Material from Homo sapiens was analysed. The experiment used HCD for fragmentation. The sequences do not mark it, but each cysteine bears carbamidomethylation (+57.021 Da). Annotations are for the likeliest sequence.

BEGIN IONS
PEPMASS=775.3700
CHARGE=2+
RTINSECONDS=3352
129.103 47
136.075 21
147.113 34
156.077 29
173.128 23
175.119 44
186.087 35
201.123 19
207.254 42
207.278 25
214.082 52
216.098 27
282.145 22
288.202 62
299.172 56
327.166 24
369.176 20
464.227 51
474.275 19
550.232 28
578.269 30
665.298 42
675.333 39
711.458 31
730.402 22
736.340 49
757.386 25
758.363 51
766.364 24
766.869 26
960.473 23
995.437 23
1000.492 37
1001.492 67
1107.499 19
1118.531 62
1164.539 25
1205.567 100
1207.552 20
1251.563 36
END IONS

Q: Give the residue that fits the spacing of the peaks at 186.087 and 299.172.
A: Peak-to-peak difference 113.085; matches leucine or isoleucine (L/I), residue mass 113.084.

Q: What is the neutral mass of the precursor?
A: Applying (m/z − 1.00728) × 2 yields 1548.725 Da.

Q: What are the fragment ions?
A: 156.077: y1 | 464.227: y5 | 578.269: y7 | 665.298: y8 | 736.340: y9 | 1107.499: y14 | 1164.539: y15 | 1251.563: y16 | 186.087: b2 | 299.172: b3 | 282.145: b3-NH3 | 369.176: b4-NH3 | 766.364: precursor-H2O^2+ | 766.869: precursor-NH3^2+ | 216.098: internal-ASG

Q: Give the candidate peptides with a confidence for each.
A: QGLSGGGGSLASGGPGPGH
Confidence in the match: confident
Other contenders: none in contention

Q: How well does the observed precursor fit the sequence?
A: The computed m/z is 775.3713; the error is therefore -1.7 ppm.

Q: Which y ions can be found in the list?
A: y1, y5, y7, y8, y9, y14, y15 and y16.

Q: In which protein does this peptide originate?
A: Transient receptor potential cation channel subfamily M member 4 (TRPM4, Q8TD43), residues 831 to 849.

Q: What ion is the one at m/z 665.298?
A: The peak at m/z 665.298 is the ion y8, which here means the last 8 residues (SGGPGPGH), charge 1+.